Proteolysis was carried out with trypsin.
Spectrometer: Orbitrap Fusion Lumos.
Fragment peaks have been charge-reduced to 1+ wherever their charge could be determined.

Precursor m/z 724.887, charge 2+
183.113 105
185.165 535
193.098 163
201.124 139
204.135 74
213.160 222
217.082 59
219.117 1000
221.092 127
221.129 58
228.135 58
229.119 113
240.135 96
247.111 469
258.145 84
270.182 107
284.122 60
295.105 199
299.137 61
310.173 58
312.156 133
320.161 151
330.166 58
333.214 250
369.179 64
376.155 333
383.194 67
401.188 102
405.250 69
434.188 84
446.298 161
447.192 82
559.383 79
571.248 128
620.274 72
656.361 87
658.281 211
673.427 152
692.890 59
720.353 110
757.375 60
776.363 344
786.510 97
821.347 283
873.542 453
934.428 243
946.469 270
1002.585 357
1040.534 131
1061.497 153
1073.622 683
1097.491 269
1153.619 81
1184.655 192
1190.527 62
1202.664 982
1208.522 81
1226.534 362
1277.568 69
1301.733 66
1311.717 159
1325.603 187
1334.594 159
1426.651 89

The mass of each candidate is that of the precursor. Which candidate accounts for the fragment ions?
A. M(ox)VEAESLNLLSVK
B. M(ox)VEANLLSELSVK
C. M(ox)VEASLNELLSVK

A, which is M(ox)VEAESLNLLSVK. Matched b and y ions: 13 for A, 9 for B and 10 for C.

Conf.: 0.99
Annotation:
mz,ion
333.214,y3
446.298,y4
559.383,y5
673.427,y6
786.510,y7
873.542,y8
1002.585,y9
1073.622,y10
1202.664,y11
1301.733,y12
247.111,b2
376.155,b3
447.192,b4
1184.655,y11-H2O
183.113,b2-CH4SO
312.156,b3-CH4SO
383.194,b4-CH4SO
219.117,a2
692.890,precursor-CH4SO^2
201.124,internal-SL
217.082,internal-ES
228.135,internal-LN
229.119,internal-VE
330.166,internal-ESL